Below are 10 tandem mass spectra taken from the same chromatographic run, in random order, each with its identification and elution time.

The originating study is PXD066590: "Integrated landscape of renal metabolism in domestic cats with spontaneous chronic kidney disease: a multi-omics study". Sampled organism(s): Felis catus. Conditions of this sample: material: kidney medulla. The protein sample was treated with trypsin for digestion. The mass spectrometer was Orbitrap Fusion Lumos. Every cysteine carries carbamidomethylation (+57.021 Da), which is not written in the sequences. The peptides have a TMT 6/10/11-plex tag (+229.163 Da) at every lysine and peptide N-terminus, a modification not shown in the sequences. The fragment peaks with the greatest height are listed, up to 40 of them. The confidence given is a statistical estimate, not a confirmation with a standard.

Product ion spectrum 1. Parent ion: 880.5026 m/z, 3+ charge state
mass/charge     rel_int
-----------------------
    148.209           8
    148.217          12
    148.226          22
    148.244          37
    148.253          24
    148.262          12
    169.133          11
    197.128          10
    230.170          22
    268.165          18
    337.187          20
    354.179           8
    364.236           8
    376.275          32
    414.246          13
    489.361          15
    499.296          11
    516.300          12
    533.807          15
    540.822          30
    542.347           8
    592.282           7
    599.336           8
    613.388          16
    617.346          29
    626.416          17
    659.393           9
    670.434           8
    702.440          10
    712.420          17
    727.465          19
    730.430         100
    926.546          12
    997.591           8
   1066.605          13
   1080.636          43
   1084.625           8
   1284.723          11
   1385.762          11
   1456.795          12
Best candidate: AAGSTIPVASVATGFPAGQTHLK
Chance of being right: 99%
Next best: none in contention
Labelled peaks: internal PV-CO = 169.133, internal PV = 197.128, tag ion = 230.170, internal PVA = 268.165, internal PAGQ = 354.179, y4^2+ = 364.236, y1 = 376.275, y2 = 489.361, b4 = 516.300, y8^2+ = 540.822, internal PAGQTH = 592.282, b5-H2O = 599.336, b5 = 617.346, y3 = 626.416, b6-H2O = 712.420, y4 = 727.465, b6 = 730.430, b8 = 926.546, b9 = 997.591, b10-H2O = 1066.605, y8 = 1080.636, b10 = 1084.625, y10 = 1284.723, y11 = 1385.762, y12 = 1456.795
Eluted at 109.9 min

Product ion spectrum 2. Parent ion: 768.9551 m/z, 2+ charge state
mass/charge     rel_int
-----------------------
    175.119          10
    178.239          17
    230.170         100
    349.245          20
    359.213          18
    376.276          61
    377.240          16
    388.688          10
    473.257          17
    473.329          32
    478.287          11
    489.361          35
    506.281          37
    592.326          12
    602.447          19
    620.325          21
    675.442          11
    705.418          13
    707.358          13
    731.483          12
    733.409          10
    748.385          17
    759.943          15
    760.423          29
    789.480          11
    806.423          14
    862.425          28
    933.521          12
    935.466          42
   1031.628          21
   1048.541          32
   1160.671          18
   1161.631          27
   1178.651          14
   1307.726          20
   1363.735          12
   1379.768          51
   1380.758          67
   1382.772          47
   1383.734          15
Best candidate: FEGGSVELLK
Chance of being right: 99%
Next best: none in contention
Labelled peaks: tag ion = 230.170, a1 = 349.245, y1 = 376.276, b1 = 377.240, a2 = 478.287, y2 = 489.361, b2 = 506.281, a4 = 592.326, y3 = 602.447, b4 = 620.325, b5 = 707.358, y4 = 731.483, parent-H2O^2+ = 759.943, b6 = 806.423, b7 = 935.466, y8 = 1031.628, b8 = 1048.541, y9 = 1160.671, b9 = 1161.631
Eluted at 115.3 min

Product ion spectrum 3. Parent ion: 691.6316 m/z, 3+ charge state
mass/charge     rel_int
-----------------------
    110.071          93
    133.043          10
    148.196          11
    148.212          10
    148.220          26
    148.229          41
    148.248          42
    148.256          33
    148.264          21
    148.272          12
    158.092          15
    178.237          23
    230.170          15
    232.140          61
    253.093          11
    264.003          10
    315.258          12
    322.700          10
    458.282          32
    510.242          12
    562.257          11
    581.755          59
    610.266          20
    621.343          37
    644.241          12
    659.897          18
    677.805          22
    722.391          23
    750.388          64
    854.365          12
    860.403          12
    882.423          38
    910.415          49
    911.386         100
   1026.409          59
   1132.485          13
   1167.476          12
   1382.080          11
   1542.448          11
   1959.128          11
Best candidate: LDYECHDGYESQDGR
Chance of being right: 99%
Next best: none in contention
Labelled peaks: imm(H) = 110.071, imm(C(cam)) = 133.043, y1-NH3 = 158.092, tag ion = 230.170, y2 = 232.140, internal HD = 253.093, a1 = 315.258, b2 = 458.282, y5 = 562.257, b7^2+ = 581.755, b8^2+ = 610.266, b3 = 621.343, a4 = 722.391, b4 = 750.388, y7 = 854.365, a5 = 882.423, b5 = 910.415, y8 = 911.386, y9 = 1026.409
Eluted at 28.4 min

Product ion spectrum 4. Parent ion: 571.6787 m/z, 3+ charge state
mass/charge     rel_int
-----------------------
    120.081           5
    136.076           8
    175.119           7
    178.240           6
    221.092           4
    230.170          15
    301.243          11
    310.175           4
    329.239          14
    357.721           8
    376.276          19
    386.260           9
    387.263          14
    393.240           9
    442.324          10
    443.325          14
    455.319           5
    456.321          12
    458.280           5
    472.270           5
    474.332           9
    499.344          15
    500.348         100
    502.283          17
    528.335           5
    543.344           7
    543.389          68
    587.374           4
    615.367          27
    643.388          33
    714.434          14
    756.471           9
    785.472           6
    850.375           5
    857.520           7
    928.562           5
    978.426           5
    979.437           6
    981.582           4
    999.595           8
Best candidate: SANLVAATLGAILNR
Chance of being right: 99%
Next best: none in contention
Labelled peaks: y1 = 175.119, tag ion = 230.170, b3 = 502.283, a4 = 587.374, b4 = 615.367, y6 = 643.388, b5 = 714.434, y7 = 756.471, b6 = 785.472, y8 = 857.520, y9 = 928.562, y10-H2O = 981.582, y10 = 999.595
Eluted at 155.7 min

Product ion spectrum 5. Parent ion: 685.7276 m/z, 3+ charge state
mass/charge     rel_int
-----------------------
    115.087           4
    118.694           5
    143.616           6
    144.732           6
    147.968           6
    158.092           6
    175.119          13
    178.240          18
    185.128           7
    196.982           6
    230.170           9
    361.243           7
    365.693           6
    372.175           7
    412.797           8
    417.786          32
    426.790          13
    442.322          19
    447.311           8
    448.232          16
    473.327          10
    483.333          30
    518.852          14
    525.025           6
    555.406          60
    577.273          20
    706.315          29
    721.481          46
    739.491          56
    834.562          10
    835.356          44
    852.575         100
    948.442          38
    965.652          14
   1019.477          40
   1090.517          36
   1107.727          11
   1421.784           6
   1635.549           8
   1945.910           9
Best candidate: LVLPSLLAALEEESWR
Chance of being right: 99%
Next best: none in contention
Labelled peaks: y1-NH3 = 158.092, y1 = 175.119, internal LA = 185.128, tag ion = 230.170, internal LEE = 372.175, b2 = 442.322, y3 = 448.232, b3 = 555.406, y4 = 577.273, y5 = 706.315, b5-H2O = 721.481, b5 = 739.491, b6-H2O = 834.562, y6 = 835.356, b6 = 852.575, y7 = 948.442, b7 = 965.652, y8 = 1019.477, y9 = 1090.517, b9 = 1107.727
Eluted at 166.0 min

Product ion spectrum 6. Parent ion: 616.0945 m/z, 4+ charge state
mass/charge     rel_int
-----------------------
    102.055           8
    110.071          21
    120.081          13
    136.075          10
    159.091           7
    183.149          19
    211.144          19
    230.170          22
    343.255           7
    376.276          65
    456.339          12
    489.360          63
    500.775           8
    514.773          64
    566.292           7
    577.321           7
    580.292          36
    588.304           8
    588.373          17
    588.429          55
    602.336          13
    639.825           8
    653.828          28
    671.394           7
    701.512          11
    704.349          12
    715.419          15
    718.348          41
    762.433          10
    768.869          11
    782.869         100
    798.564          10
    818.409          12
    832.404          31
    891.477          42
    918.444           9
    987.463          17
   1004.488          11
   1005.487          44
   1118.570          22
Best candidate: GNITFEHMFEEVPIVIK
Chance of being right: 99%
Next best: none in contention
Labelled peaks: imm(E) = 102.055, imm(H) = 110.071, imm(F) = 120.081, internal PI-CO = 183.149, internal PI = 211.144, tag ion = 230.170, y1 = 376.276, y2 = 489.360, b7^2+ = 514.773, b8^2+ = 580.292, y3 = 588.429, b9^2+ = 653.828, y4 = 701.512, b10^2+ = 718.348, b5 = 762.433, b11^2+ = 782.869, y5 = 798.564, b12^2+ = 832.404, b6 = 891.477
Eluted at 148.1 min

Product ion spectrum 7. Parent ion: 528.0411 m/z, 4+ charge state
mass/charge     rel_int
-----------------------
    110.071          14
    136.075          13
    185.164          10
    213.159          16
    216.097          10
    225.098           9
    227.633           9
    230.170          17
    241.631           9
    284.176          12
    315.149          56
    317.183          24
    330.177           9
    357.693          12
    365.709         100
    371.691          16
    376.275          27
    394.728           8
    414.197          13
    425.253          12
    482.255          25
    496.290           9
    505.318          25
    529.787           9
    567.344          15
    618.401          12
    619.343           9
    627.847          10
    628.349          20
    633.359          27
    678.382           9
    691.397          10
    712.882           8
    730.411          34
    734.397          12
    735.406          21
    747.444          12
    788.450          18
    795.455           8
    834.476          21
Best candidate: DHM[Oxidation]LIPVSHSELEK
Chance of being right: 99%
Next best: none in contention
Labelled peaks: imm(H) = 110.071, internal SH = 225.098, tag ion = 230.170, b2^2+ = 241.631, b3^2+ = 315.149, y4-NH3^2+ = 365.709, b4^2+ = 371.691, y1 = 376.275, b2 = 482.255, y2 = 505.318, y7^2+ = 529.787, y3 = 618.401, y9^2+ = 627.847, y4-NH3 = 730.411, y4 = 747.444, y5 = 834.476
Eluted at 43.6 min

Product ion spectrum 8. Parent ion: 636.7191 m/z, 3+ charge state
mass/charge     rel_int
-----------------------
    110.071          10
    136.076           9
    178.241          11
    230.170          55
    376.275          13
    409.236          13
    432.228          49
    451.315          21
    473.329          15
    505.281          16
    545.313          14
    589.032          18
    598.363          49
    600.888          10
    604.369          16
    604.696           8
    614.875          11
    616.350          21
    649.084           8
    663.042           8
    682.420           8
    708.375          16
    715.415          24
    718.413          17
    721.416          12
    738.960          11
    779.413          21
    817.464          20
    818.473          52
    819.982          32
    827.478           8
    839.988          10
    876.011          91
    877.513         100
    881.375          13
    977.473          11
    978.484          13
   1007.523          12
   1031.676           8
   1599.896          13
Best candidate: SDLYAVEAKKP
Chance of being right: 99%
Next best: none in contention
Labelled peaks: imm(Y) = 136.076, tag ion = 230.170, b2 = 432.228, y4^2+ = 451.315, y2 = 473.329, b3 = 545.313, y7^2+ = 600.888, y8^2+ = 682.420, b4 = 708.375, b9^2+ = 718.413, y9^2+ = 738.960, b5 = 779.413, b7 = 1007.523
Eluted at 71.3 min

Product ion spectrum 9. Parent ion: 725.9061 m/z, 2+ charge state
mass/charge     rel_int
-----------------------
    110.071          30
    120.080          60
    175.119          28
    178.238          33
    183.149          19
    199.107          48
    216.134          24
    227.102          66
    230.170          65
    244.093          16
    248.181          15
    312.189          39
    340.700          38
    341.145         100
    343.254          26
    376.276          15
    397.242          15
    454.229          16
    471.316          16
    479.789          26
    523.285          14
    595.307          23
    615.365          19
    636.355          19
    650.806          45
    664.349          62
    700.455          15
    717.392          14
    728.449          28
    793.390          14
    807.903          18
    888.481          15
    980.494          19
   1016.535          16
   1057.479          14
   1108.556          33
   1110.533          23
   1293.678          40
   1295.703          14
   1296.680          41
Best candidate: LQSGICQLFR
Chance of being right: 99%
Next best: none in contention
Labelled peaks: imm(F) = 120.080, y1 = 175.119, tag ion = 230.170, b1 = 343.254, b2 = 471.316, b4 = 615.365, a5 = 700.455, parent-NH3^2+ = 717.392, b5 = 728.449, b6 = 888.481, y8 = 980.494, b7 = 1016.535, y9 = 1108.556
Eluted at 121.0 min

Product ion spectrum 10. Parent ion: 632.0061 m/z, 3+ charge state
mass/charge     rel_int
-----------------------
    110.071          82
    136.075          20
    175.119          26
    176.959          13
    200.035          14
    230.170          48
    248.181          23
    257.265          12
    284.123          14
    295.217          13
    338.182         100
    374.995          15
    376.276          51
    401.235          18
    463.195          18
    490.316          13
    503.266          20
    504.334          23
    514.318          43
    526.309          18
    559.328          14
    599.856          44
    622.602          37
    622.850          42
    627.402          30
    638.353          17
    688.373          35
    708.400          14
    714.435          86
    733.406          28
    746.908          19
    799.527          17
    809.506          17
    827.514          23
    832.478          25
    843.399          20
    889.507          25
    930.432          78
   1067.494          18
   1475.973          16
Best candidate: GNLISIHSYNLDYR
Chance of being right: 99%
Next best: none in contention
Labelled peaks: imm(H) = 110.071, imm(Y) = 136.075, y1 = 175.119, tag ion = 230.170, y2 = 338.182, b2 = 401.235, b3 = 514.318, b8^2+ = 526.309, b4 = 627.402, b5 = 714.435, a6 = 799.527, b6-H2O = 809.506, b6 = 827.514, y6 = 843.399, y7 = 930.432, y8 = 1067.494
Eluted at 92.1 min